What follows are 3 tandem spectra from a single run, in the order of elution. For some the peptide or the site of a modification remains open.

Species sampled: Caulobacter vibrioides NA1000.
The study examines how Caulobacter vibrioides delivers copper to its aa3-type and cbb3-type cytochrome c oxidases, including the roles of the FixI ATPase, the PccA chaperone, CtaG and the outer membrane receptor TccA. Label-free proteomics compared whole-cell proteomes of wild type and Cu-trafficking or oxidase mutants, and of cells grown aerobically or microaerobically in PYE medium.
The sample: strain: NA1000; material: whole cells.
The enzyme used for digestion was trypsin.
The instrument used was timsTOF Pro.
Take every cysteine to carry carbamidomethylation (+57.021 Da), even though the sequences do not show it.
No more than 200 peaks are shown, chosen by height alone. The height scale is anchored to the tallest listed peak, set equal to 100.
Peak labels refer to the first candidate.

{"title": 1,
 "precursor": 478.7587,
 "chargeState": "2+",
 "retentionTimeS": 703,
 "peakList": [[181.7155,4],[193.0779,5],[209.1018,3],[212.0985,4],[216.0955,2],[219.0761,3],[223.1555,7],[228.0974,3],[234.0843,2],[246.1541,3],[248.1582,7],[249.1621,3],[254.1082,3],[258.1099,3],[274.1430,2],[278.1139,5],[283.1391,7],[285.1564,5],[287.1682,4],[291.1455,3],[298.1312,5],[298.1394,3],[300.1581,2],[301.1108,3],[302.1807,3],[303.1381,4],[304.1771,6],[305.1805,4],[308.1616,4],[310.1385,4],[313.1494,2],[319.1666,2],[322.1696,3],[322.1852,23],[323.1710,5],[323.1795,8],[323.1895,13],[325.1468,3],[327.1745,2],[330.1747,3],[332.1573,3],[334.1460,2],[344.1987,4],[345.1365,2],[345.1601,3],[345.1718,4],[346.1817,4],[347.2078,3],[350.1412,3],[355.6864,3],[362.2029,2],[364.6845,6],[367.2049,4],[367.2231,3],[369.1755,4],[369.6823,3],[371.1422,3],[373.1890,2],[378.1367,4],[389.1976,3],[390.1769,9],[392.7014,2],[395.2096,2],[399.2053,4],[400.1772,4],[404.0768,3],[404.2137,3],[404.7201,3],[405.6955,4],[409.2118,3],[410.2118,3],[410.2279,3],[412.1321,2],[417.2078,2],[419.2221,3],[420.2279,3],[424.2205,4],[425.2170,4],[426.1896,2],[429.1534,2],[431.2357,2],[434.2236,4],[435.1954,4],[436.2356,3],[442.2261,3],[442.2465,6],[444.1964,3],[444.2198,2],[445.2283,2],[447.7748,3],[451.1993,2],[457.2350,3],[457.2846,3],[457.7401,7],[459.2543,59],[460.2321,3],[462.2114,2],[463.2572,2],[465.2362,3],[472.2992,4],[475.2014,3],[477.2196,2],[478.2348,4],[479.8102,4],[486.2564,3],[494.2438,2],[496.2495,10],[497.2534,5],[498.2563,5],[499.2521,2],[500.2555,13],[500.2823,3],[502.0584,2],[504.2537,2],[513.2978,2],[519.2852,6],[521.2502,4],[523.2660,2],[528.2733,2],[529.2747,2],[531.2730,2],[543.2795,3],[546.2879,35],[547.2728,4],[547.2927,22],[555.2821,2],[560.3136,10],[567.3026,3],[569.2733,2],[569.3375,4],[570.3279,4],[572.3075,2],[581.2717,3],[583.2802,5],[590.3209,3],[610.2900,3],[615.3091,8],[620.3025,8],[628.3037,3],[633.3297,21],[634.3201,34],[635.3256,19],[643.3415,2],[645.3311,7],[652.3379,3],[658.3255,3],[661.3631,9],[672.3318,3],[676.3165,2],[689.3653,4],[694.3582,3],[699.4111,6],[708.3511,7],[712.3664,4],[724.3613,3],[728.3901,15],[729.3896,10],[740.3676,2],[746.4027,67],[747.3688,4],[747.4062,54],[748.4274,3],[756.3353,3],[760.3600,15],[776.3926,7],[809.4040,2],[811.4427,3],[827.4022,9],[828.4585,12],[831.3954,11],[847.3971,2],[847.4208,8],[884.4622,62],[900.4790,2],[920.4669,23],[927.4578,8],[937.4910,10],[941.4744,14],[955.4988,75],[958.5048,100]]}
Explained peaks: nothing assigned
Peptide: no confident match
Part of the spectrum fits: AHLSSPNTK, 2+, precursor 477.75. Ions: b2 209.1018, y2 248.1582, b3 322.1852, y3 362.2029, y4 459.2543, b5 496.2495, y5 546.2879, y7 746.4027

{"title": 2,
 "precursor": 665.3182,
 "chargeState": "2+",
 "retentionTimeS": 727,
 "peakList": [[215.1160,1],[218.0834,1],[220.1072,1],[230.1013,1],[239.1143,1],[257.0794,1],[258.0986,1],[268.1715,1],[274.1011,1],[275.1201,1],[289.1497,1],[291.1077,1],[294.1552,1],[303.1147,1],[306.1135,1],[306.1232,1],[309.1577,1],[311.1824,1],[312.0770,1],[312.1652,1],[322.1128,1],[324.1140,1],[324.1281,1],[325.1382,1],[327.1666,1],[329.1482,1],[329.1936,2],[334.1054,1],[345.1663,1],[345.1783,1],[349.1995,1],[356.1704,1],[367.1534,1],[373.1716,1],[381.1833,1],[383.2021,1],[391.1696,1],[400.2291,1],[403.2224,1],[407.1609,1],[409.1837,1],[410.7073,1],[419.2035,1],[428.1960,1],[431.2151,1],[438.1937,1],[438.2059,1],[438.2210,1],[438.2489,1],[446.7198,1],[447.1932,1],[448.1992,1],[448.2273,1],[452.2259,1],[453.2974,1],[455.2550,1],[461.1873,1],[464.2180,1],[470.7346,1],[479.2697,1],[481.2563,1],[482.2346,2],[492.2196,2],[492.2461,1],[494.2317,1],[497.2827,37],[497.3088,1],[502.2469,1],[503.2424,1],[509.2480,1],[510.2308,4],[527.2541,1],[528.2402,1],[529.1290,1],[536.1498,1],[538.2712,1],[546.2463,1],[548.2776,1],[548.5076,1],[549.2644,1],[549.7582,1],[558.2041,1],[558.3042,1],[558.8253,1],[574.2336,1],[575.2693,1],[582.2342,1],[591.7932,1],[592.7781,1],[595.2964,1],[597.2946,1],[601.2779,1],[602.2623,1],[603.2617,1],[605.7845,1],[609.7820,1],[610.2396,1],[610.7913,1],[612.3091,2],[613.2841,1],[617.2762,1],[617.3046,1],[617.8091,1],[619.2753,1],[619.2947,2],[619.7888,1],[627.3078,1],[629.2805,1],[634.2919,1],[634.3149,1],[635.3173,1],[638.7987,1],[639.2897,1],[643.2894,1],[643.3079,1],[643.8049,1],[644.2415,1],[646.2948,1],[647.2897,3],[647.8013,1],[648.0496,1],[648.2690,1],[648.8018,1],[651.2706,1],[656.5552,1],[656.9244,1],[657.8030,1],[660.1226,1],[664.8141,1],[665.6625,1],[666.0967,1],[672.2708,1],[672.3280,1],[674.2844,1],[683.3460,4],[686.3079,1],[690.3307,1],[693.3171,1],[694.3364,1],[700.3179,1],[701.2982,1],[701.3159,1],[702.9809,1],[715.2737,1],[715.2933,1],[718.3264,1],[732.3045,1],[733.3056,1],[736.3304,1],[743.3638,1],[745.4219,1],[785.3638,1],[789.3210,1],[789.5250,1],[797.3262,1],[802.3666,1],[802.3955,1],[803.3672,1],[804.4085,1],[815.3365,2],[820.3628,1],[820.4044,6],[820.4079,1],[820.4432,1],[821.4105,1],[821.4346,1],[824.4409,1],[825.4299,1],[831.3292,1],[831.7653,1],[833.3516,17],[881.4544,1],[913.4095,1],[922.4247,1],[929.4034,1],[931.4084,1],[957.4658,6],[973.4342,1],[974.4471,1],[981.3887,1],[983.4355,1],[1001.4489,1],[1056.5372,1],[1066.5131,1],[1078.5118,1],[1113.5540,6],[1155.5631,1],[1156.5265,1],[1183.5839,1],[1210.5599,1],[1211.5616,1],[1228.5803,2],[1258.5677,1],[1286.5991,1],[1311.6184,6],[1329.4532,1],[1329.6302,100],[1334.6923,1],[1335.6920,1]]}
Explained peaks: nothing assigned
Peptide: no peptide assigned
Part of the spectrum fits: TNGVHHADPAPGR, 2+, precursor 664.82. Ions: y3 329.1936, y4 400.2291, y5 497.2827, b5 509.2480, y6 612.3091, y7 683.3460, y8 820.4044, y9 957.4658, y10 1056.5372, y11 1113.5540

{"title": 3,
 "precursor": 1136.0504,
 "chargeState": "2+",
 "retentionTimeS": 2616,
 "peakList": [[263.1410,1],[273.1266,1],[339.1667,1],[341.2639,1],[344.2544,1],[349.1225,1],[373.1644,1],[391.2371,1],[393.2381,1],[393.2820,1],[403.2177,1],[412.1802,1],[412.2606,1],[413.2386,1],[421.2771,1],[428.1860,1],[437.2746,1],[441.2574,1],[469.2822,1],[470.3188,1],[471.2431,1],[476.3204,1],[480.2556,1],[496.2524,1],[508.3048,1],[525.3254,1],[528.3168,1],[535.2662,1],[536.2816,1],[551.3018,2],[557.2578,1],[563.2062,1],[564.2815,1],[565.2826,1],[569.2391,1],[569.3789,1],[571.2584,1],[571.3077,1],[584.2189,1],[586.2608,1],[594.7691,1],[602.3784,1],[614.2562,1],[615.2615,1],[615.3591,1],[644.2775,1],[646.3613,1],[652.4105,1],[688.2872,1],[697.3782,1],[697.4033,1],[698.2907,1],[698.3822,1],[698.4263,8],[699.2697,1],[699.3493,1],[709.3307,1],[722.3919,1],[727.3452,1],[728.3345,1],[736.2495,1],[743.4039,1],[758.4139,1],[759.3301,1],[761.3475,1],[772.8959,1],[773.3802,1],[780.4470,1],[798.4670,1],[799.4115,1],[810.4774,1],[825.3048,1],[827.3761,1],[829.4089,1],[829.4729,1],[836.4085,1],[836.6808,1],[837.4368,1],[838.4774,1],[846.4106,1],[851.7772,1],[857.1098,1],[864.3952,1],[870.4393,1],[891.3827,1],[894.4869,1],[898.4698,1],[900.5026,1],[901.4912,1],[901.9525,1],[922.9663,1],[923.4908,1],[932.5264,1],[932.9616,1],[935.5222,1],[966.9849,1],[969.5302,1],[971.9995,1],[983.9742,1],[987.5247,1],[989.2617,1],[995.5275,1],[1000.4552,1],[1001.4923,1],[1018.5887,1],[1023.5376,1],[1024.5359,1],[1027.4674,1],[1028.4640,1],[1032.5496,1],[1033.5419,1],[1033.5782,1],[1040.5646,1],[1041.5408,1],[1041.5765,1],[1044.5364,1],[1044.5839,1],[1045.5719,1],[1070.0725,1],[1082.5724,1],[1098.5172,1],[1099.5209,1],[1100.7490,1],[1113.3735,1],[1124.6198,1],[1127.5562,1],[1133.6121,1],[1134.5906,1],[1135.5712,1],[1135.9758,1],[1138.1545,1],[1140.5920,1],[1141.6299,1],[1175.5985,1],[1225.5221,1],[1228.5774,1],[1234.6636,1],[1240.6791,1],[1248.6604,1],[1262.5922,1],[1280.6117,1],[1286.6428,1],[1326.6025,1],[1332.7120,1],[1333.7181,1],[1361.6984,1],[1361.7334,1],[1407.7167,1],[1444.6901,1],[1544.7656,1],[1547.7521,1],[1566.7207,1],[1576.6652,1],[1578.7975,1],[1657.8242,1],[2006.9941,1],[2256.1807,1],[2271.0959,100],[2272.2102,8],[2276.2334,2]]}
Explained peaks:
m/z 391.2371: y3
m/z 698.4263: y6
m/z 829.4729: y7
m/z 900.5026: y8
m/z 987.5247: y9
m/z 1407.7167: y13
m/z 1544.7656: y14
m/z 772.8959: y14(2+)
m/z 1657.8242: y15
m/z 2006.9941: y17
m/z 428.1860: b3
m/z 614.2562: b4
m/z 727.3452: b5
m/z 864.3952: b6
m/z 1027.4674: b7
m/z 1098.5172: b8
m/z 969.5302: y9-H2O
m/z 709.3307: b5-H2O
m/z 699.3493: a5
m/z 836.4085: a6
m/z 1127.5562: p-NH3(2+)
m/z 2271.0959: p
m/z 615.2615: b4+i
m/z 1028.4640: b7+i
Peptide: YTYWLHYAEGSAMPPLLMK (uncertain)
Probably mixed in: LILEVETNGAVTPVDAVAYAAR, 2+, precursor 1136.62. Ions: y4 480.2556, y10 1032.5496, b10 1040.5646, b12 1240.6791